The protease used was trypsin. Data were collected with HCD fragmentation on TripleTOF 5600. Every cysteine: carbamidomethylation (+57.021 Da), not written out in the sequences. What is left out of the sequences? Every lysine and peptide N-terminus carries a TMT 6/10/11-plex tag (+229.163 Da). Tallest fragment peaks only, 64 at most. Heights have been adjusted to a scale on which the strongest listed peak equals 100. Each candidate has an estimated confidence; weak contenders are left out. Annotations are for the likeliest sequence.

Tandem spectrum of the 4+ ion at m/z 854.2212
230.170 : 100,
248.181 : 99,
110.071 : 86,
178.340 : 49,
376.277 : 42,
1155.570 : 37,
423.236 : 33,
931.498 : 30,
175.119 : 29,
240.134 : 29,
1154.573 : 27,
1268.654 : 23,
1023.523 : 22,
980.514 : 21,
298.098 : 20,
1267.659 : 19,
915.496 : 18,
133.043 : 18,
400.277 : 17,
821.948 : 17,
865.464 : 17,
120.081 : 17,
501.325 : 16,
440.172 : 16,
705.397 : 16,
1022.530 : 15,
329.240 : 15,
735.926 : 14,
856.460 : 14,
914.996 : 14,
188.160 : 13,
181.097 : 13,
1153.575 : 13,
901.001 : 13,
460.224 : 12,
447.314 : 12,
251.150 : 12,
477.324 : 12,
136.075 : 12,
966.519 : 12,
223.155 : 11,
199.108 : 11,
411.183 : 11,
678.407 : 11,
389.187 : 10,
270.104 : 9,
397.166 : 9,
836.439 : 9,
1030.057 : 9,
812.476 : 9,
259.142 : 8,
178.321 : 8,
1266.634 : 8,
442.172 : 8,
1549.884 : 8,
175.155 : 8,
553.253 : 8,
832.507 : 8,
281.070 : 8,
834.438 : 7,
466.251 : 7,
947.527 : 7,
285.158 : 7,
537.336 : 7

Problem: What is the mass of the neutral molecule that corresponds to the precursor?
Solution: With 1.00728 as the proton mass, (m/z − 1.00728) × 4 = 3412.856 Da.

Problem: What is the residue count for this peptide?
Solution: It contains 25 residues.

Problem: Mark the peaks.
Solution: cleaved tag (230.170), y(1) (376.277), y(6) (931.498), b(14)++ (980.514), b(13)++ isotope (915.496), b(2) (400.277), b(11)++ (821.948), b(12)++ (865.464), b(3) (501.325), y(4) (705.397), b(1) (329.240), b(9)++ (735.926), b(12)-H2O++ (856.460), b(13)++ (914.996), y(2) (447.314), b(8)++ (678.407), b(15)++ (1030.057), b(6) (812.476), y(5) (834.438), y(6)++ (466.251)

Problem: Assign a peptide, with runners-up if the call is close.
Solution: {"VATPVDWKDGDSVMVLPTIPEEEAK": "99%"}

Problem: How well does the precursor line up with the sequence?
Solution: Calc. m/z 854.2175, error +4.3 ppm.

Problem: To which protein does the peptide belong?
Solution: Peroxiredoxin-6 (PRDX6, P30041), residues 175 to 199.

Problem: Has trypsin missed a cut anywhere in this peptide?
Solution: n = 1; after K8.

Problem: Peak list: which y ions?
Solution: y1, y2, y4, y5 and y6.